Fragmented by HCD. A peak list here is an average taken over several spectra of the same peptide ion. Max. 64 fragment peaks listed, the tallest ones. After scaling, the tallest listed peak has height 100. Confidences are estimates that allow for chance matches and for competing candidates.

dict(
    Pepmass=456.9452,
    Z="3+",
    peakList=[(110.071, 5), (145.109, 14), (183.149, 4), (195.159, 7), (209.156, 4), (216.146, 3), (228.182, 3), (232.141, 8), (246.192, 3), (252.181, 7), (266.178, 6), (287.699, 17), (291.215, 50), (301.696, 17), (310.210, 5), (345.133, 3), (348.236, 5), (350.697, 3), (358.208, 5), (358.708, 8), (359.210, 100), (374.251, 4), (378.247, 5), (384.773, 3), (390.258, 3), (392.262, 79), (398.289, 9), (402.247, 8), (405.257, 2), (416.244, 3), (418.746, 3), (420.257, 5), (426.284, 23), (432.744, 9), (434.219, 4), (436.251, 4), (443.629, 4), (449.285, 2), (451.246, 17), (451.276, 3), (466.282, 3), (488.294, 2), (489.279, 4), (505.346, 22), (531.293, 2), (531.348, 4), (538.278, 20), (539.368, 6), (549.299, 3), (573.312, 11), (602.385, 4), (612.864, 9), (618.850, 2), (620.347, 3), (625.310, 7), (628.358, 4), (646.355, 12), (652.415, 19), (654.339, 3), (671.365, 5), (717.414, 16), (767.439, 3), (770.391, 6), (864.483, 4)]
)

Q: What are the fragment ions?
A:
291.215	y1+
392.262	y2+
505.346	y3+
652.415	y4+
767.439	y5+
209.156	b1++
531.348	b2+
266.178	b2++
602.385	b3+
301.696	b3++
717.414	b4+
359.210	b4++
864.483	b5+
432.744	b5++
374.251	y2-H2O+
350.697	b4-NH3++
531.293	b7-NH3++
145.109	intact tag

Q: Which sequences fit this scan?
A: (itraq4)-K(itraq4)NADFITK(itraq4) (high)

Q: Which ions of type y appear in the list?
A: y1, y2, y3, y4 and y5.

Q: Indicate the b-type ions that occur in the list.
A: b1, b2, b3, b4 and b5.

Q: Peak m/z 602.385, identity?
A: m/z 602.385 is identified as b3+, representing the first 3 residues (KNA), charge 1+.